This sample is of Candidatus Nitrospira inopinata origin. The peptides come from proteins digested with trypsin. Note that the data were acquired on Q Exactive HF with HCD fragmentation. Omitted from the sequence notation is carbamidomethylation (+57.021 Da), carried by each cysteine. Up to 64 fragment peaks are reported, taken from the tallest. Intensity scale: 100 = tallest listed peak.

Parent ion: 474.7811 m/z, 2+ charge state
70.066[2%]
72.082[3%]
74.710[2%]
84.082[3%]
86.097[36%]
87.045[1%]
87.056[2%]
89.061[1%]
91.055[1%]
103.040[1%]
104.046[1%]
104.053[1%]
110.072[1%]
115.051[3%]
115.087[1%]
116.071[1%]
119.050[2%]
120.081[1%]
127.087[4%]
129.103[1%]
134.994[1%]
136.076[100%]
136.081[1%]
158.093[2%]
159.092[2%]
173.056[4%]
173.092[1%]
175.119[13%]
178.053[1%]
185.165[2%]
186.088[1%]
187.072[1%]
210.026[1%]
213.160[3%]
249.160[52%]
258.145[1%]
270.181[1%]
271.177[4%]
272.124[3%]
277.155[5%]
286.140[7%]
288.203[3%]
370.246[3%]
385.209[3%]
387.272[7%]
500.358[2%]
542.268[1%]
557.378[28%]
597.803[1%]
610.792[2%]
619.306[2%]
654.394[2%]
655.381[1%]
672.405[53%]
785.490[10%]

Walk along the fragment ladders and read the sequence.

The neutral mass of the precursor (m/z 474.7811, 2+) is 947.548 Da.

Here is the y series, read from the C-terminus and starting from water plus a proton (19.018):
y1 175.119: +156.101 = R
y2 288.203: +113.084 = L/I
y3 387.272: +99.069 = V
y4 500.358: +113.086 = L/I
y5 557.378: +57.020 = G
y6 672.405: +115.027 = D
y7 785.490: +113.085 = L/I
MH+ minus the last y ion: 163.06 = Y

The peptide comes out as YLDGIVIR, calculated mass 947.544 Da. The ladders do not distinguish L from I.

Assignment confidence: 0.99
Peak identities:
imm Y: 136.076
y6: 672.405
a2: 249.160
imm L/I: 86.097
y5: 557.378
y1: 175.119
y7: 785.490
y3: 387.272
int LDG: 286.140
b2: 277.155
int DG: 173.056
y2-17: 271.177
int DGIV: 385.209
imm V: 72.082
y3-17: 370.246
int IV: 213.160
y2: 288.203
y4: 500.358
int IV-28: 185.165
y1-17: 158.093
y6-18: 654.394
int GIV: 270.181
y6-17: 655.381